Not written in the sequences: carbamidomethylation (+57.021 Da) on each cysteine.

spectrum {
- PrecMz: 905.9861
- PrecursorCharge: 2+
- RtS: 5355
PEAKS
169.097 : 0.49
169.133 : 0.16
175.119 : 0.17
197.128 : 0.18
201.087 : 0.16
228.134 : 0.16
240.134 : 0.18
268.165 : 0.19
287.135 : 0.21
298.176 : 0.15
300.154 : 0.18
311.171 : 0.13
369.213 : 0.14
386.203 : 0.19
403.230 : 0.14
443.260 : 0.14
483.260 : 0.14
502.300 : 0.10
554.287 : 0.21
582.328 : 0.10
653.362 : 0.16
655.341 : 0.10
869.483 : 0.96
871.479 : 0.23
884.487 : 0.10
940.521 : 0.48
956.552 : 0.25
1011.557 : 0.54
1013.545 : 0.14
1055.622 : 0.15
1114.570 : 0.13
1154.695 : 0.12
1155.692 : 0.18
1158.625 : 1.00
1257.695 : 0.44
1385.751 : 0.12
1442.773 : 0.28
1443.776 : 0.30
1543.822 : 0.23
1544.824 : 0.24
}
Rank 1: APVTGQVFAAPGQAEVLR (prob. 90%)
PTMs: none; Chemical formula: C81H131N23O24; Monoisotopic mass: 1809.9737 Da; Precursor error: -8.9 ppm; Share of listed intensity explained: 79%; Protein match: Gamma-glutamyltranspeptidase, putative (SPO3411, Q5LN01); Species: Ruegeria pomeroyi; Residues the ladder does not order: A1-P2, P11-L17
Assigned peaks:
- 175.119: y(1)
- 869.483: y(8)
- 940.521: y(9)
- 1011.557: y(10)
- 1158.625: y(11)
- 1257.695: y(12)
- 1385.751: y(13)
- 1442.773: y(14)
- 1543.822: y(15)
- 169.097: b(2)
- 268.165: b(3)
- 369.213: b(4)
- 554.287: b(6)
- 653.362: b(7)
- 169.133: PV-CO internal
- 197.128: PV internal
- 201.087: AE internal
- 228.134: QV internal
- 240.134: AAP internal
- 287.135: TGQ internal
- 298.176: PVT internal
- 300.154: AEV internal
- 386.203: VTGQ internal
- 582.328: PVTGQV internal
- 1443.776: y(14) isotope
- 1544.824: y(15) isotope

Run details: Species in the dataset: Alteromonas macleodii and Ruegeria pomeroyi DSS-3. Two copiotrophic marine bacteria, Ruegeria pomeroyi DSS-3 and Alteromonas macleodii MIT1002, were grown in batch culture on glucose, acetate, or both at equal carbon equivalents. Growth, uptake, respiration and gene and protein expression were followed through the growth cycle to understand determinants of bacterial growth and carbon use efficiency. Proteomes of biological triplicates were measured by label-free LC-MS/MS. The sample: strain: DSS-3; material: cells; medium: acetate. Proteolysis: trypsin. Recorded on Orbitrap Fusion.